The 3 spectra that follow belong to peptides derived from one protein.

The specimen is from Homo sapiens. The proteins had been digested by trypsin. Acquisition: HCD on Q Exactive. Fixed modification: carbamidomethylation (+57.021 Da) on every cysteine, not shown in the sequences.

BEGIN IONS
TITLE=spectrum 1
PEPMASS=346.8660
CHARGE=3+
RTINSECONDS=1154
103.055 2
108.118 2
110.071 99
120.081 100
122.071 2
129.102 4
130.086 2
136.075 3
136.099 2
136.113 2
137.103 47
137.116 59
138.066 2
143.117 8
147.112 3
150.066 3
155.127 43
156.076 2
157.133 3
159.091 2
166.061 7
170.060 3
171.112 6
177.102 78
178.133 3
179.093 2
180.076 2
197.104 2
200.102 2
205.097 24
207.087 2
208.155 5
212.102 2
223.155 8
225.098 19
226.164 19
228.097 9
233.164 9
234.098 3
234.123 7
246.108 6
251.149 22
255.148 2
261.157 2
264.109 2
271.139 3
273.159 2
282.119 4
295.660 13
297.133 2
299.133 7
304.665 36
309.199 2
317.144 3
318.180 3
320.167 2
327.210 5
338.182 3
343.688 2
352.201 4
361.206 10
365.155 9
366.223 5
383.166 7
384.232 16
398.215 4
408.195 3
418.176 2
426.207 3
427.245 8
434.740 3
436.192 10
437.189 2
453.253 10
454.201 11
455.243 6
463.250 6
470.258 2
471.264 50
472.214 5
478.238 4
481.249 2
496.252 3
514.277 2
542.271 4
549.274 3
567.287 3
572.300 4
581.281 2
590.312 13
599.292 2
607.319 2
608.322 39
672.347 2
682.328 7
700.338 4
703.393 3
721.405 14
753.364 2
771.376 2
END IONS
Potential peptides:
1. LGFLHSGTAK(+8) (confidence 99%)
Assigned peaks: 120.081 -> imm F | 110.071 -> imm H | 177.102 -> int(GF-CO) | 137.116 -> y_1-H2O | 471.264 -> y_5 | 155.127 -> y_1 | 608.322 -> y_6 | 304.665 -> y_6^2+ | 205.097 -> int(GF) | 251.149 -> int(LH) | 226.164 -> y_2 | 225.098 -> int(HS) | 384.232 -> y_4 | 721.405 -> y_7 | 590.312 -> y_6-H2O | 295.660 -> y_6-H2O^2+ | 453.253 -> y_5-H2O | 361.206 -> y_7^2+ | 233.164 -> int(FL-CO) | 228.097 -> int(SGT-H2O) | 223.155 -> int(LH-CO) | 143.117 -> a_2 | 383.166 -> int(HSGT) | 246.108 -> int(SGT) | 463.250 -> y_9^2+ | 171.112 -> b_2 | 327.210 -> y_3 | 366.223 -> y_4-H2O | 208.155 -> y_2-H2O | 352.201 -> y_7-H2O^2+ | 282.119 -> int(HSG) | 398.215 -> int(FLH) | 703.393 -> y_7-H2O | 338.182 -> int(LHS) | 317.144 -> int(SGTA) | 434.740 -> y_8^2+ | 318.180 -> b_3 | 261.157 -> int(FL) | 309.199 -> y_3-H2O | 264.109 -> int(HSG-H2O) | 207.087 -> int(HS-H2O) | 197.104 -> int(HS-CO)

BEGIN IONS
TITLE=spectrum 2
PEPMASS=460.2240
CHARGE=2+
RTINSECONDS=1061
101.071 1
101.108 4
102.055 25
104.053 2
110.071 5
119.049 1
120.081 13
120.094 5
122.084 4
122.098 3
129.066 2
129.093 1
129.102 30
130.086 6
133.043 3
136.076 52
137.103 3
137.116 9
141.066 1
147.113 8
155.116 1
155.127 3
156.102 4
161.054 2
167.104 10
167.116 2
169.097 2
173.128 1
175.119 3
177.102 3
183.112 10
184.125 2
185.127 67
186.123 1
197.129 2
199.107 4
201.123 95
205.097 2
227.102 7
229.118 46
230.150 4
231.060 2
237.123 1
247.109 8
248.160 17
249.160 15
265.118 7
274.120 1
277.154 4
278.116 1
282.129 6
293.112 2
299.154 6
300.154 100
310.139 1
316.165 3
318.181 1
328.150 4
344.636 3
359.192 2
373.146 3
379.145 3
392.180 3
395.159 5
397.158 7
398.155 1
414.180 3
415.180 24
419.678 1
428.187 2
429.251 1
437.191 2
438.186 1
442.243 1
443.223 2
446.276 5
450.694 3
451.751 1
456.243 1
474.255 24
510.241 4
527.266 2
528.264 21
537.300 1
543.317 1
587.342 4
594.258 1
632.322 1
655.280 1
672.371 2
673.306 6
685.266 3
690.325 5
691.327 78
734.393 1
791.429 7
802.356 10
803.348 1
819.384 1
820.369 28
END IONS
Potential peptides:
1. VEYLDDR(+10) (confidence 99%)
Assigned peaks: 300.154 -> y_2 | 201.123 -> a_2 | 691.327 -> y_5 | 185.127 -> y_1 | 136.076 -> imm Y | 229.118 -> b_2 | 820.369 -> y_6 | 102.055 -> imm E | 415.180 -> y_3 | 528.264 -> y_4 | 249.160 -> int(YL-CO) | 802.356 -> y_6-H2O | 265.118 -> int(EY-CO) | 277.154 -> int(YL) | 392.180 -> b_3 | 167.116 -> y_1-H2O | 231.060 -> int(DD) | 293.112 -> int(EY) | 398.155 -> y_3-NH3 | 803.348 -> y_6-NH3

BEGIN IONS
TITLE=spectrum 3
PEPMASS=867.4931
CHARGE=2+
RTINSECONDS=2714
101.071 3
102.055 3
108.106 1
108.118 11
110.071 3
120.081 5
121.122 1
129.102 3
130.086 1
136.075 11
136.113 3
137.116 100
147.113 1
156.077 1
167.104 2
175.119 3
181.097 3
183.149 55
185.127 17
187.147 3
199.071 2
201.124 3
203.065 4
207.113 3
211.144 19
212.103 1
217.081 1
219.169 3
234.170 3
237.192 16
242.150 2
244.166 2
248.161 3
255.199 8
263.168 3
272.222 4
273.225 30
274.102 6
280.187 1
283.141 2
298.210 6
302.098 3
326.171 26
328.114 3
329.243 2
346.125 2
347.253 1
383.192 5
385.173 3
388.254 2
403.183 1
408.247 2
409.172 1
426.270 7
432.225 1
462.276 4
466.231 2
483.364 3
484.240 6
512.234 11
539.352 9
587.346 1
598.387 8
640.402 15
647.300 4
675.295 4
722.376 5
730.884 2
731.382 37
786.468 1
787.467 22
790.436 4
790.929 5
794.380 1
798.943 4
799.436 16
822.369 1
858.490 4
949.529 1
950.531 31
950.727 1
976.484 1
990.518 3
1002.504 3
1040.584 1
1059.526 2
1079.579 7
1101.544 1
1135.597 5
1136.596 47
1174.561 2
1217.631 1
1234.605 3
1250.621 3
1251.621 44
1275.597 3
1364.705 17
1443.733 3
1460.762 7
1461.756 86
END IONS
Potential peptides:
1. K(+8)K(+8)PLDGEYFTLQIR(+10) (confidence 99%)
Assigned peaks: 1461.756 -> y_12 | 183.149 -> int(PL-CO) | 1136.596 -> y_9 | 1251.621 -> y_10 | 731.382 -> y_12^2+ | 950.531 -> y_7 | 273.225 -> b_2 | 326.171 -> int(PLD) | 787.467 -> y_6 | 211.144 -> int(PL) | 185.127 -> y_1 | 1364.705 -> y_11 | 799.436 -> y_13^2+ | 640.402 -> y_5 | 136.075 -> imm Y | 512.234 -> int(PLDGE) | 539.352 -> y_4 | 598.387 -> b_5 | 1079.579 -> y_8 | 426.270 -> y_3 | 298.210 -> y_2 | 383.192 -> int(PLDG) | 722.376 -> y_12-H2O^2+ | 790.929 -> y_13-NH3^2+ | 120.081 -> imm F | 790.436 -> y_13-H2O^2+ | 675.295 -> int(PLDGEY) | 858.490 -> parent-H2O^2+ | 462.276 -> int(K(+8)PLD) | 102.055 -> imm E | 1234.605 -> y_10-NH3 | 101.071 -> imm Q | 302.098 -> int(DGE) | 483.364 -> b_4 | 234.170 -> int(K(+8)P) | 242.150 -> int(LQ) | 347.253 -> int(K(+8)PL)

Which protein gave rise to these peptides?
Cellular tumor antigen p53 (TP53, P04637).

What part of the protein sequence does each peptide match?
LGFLHSGTAK (111-120), VEYLDDR (203-209), KKPLDGEYFTLQIR (320-333).

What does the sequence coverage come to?
The peptides include 31 of the 393 residues of the protein (8%).